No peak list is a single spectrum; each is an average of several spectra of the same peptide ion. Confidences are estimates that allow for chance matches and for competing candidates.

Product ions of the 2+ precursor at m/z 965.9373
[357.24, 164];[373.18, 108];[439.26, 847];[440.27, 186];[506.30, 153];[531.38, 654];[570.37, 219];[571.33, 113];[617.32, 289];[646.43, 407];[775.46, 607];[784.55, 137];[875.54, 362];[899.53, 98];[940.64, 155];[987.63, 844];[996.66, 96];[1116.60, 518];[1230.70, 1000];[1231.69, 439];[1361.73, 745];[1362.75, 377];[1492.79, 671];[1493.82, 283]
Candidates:
1) YFQMMNEIVEDAADVR - near certain
Elemental formula: C83H127N21O28S2
Monoisotopic mass: 1929.8601 Da
Explained intensity: 86%
Bond coverage: 8 of 15
Assignments:
531.38  y5
646.43  y6
775.46  y7
987.63  y9
1116.60  y10
1230.70  y11
1361.73  y12
1492.79  y13
439.26  b3
570.37  b4
875.54  y15-H2O^2
440.27  b3 isotope
1231.69  y11 isotope
1362.75  y12 isotope
1493.82  y13 isotope

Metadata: Sample origin: Zea mays. Peptides were fragmented with HCD. Fragment tolerance: 0.5 m/z.